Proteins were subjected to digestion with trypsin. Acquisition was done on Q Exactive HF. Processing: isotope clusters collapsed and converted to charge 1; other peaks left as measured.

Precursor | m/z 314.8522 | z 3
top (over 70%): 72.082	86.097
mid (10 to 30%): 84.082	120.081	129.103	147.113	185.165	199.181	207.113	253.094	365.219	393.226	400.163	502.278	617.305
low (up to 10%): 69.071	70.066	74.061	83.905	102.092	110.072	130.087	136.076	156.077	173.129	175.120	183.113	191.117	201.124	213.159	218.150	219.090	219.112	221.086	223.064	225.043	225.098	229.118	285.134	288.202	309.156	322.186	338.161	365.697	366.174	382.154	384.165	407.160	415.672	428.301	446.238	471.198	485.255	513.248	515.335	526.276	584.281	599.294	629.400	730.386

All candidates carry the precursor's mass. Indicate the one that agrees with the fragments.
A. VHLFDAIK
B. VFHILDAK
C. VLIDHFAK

Option C.

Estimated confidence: almost certain
Interpreted peaks: 72.082 is V immonium, 74.061 is y1 2+, 84.082 is K-NH3 immonium, 86.097 is L/I immonium, 110.072 is H immonium, 120.081 is F immonium, 129.103 is y1-H2O, 130.087 is y1-NH3, 147.113 is y1, 183.113 is y3 2+, 185.165 is a2, 191.117 is int(FA-CO), 201.124 is y2-NH3, 213.159 is b2, 218.150 is y2, 219.112 is int(FA), 225.098 is int(DH-CO), 229.118 is int(ID), 253.094 is int(DH), 285.134 is int(HF), 309.156 is y5 2+, 365.219 is y3, 365.697 is y6 2+, 400.163 is int(DHF), 471.198 is int(DHFA), 485.255 is y4-NH3, 502.278 is y4, 513.248 is int(IDHF), 599.294 is y5-H2O, 617.305 is y5, 730.386 is y6